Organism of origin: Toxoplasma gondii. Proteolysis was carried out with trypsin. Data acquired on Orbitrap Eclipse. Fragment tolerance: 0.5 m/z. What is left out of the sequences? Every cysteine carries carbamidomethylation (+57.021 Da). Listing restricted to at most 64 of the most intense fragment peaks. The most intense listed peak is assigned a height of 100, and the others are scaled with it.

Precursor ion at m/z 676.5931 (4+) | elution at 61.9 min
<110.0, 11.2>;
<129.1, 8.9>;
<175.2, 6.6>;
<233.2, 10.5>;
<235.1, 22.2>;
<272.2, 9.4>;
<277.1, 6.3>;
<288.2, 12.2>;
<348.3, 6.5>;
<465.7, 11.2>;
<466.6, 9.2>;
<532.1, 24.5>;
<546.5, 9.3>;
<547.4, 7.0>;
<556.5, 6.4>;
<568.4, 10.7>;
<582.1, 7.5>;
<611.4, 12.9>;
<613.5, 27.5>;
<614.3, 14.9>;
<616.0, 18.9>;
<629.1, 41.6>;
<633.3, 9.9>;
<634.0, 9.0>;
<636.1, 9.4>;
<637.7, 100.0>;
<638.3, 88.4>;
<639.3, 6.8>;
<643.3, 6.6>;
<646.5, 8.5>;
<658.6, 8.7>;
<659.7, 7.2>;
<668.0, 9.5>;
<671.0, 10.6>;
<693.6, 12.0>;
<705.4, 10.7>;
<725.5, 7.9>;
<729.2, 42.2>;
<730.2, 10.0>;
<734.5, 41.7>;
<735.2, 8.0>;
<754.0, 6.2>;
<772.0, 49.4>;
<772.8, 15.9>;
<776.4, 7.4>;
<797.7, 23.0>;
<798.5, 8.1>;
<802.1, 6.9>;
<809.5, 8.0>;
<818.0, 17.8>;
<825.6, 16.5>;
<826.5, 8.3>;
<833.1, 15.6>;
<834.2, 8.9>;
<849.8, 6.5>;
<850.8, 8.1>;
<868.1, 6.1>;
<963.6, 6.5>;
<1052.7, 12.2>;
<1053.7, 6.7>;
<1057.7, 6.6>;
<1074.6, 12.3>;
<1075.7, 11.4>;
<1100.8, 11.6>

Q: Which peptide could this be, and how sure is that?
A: GVPHLSTFSLAHAEPGGDIERDEIR
Estimated confidence: 99%

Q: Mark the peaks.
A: 110.0 (H immonium); 129.1 (a2); 175.2 (y1); 288.2 (y2); 532.1 (y4 or y14+++); 629.1 (y11++); 693.6 (y12++); 705.4 (y19+++); 729.2 (y13++); 734.5 (y20+++); 772.0 (y21+++); 772.8 (b15++); 797.7 (y14++); 833.1 (y15++); 849.8 (y23+++); 1100.8 (y20++)

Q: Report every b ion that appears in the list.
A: b15.